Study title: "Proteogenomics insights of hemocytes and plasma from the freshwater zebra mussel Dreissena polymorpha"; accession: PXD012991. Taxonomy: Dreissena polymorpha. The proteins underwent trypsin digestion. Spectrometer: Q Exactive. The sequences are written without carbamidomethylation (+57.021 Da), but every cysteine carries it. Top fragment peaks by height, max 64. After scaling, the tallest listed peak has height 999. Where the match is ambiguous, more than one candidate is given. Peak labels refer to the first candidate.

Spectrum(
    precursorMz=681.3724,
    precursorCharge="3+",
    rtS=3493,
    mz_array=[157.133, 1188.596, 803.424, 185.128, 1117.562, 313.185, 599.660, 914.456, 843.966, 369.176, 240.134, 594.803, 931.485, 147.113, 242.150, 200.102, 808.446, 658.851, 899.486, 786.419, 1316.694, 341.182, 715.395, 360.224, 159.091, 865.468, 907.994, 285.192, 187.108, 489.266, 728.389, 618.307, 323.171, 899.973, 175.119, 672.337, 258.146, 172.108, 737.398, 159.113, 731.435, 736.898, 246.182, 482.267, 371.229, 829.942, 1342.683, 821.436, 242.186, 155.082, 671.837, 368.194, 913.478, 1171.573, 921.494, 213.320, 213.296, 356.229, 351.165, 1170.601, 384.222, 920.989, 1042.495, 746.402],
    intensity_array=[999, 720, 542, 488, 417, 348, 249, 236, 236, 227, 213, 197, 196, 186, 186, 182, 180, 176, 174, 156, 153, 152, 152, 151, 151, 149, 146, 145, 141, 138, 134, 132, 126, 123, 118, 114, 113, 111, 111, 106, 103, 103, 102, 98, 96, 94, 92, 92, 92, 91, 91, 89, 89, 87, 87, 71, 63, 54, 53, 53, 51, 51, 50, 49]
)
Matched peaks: nothing assigned
Best match: none found
Neutral mass: 2041.095 Da